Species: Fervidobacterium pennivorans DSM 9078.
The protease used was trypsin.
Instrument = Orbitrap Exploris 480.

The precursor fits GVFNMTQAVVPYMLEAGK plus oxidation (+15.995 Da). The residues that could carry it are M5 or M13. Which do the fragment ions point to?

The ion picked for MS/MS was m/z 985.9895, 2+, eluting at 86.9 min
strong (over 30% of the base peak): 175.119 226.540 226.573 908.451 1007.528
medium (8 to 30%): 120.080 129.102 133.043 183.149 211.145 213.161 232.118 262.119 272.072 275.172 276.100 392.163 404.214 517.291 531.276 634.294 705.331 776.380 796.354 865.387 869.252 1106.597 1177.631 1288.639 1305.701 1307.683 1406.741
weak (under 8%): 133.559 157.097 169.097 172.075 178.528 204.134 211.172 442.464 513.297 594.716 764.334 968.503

The site is M5: GVFNM[Oxidation]TQAVVPYMLEAGK. The ions y8 at 908.451, y9 at 1007.528 and y11 at 1177.631 fit M5 and not M13.

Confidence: 99%
Annotated peaks: {"y8": 908.451, "y9": 1007.528, "imm(F)": 120.080, "y11": 1177.631, "y10": 1106.597, "a2": 129.102, "y3": 275.172, "y13": 1406.741, "internal PYMLEA": 705.331, "y5": 517.291, "y4": 404.214, "y12": 1305.701, "b8": 865.387, "internal PYMLE": 634.294, "internal FN": 262.119, "internal PYM": 392.163, "y12-NH3": 1288.639, "y2": 204.134, "b2": 157.097}